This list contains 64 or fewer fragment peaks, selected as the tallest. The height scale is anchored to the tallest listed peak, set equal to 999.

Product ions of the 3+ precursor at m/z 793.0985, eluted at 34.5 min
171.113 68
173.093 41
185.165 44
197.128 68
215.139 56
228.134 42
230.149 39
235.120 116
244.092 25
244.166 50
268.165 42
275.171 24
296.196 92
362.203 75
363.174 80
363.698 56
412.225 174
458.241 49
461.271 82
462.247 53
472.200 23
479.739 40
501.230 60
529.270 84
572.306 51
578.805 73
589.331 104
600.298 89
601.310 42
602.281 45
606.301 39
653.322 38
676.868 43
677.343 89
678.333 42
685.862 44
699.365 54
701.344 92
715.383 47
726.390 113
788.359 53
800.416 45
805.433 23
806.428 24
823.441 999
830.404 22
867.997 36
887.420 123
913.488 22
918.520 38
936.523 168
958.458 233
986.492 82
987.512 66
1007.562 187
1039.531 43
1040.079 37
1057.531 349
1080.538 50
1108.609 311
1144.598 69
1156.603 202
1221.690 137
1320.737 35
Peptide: AVWTKEDGAVVITALPHQVSGAK [very high, 99%]
Calculated mass: 2376.2801 Da
Residues whose order the peaks leave open: A1-V2, W3-T4, K5-E6, G21-K23
Fragment matches:
171.113 68 b2
173.093 41 y4-NH3^2+
185.165 44 ?
197.128 68 int(IT-H2O)
215.139 56 int(IT)
228.134 42 int(QV)
230.149 39 int(TK)
235.120 116 int(PH)
244.092 25 int(DGA)
244.166 50 ?
268.165 42 ?
275.171 24 y3
296.196 92 ?
362.203 75 y4
363.174 80 ?
363.698 56 y7^2+
412.225 174 y8^2+
458.241 49 b4
461.271 82 y5
462.247 53 int(PHQV)
472.200 23 ?
479.739 40 b9^2+
501.230 60 ?
529.270 84 b10^2+
572.306 51 y6-NH3
578.805 73 b11^2+
589.331 104 y6
600.298 89 ?
601.310 42 ?
602.281 45 ?
606.301 39 int(PHQVSG)
653.322 38 ?
676.868 43 b13-H2O^2+
677.343 89 ?
678.333 42 ?
685.862 44 b13^2+
699.365 54 ?
701.344 92 ?
715.383 47 b6
726.390 113 y7
788.359 53 ?
800.416 45 ?
805.433 23 y8-H2O
806.428 24 ?
823.441 999 y8
830.404 22 b7
867.997 36 ?
887.420 123 b8
913.488 22 ?
918.520 38 y9-H2O
936.523 168 y9
958.458 233 b9
986.492 82 ?
987.512 66 ?
1007.562 187 y10
1039.531 43 b10-H2O
1040.079 37 ?
1057.531 349 b10
1080.538 50 ?
1108.609 311 y11
1144.598 69 ?
1156.603 202 b11
1221.690 137 y12
1320.737 35 ?

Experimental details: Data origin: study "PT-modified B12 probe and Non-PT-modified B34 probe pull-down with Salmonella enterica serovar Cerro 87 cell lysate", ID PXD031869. Sampled organism(s): Salmonella enterica subsp. enterica serovar Cerro. Experimental condition: strain: Cerro 87; material: cell lysate pull-down; medium: LB; treatment: PT-modified DNA probe B12 pull-down. Protein cleavage by trypsin. Spectrometer: Q Exactive.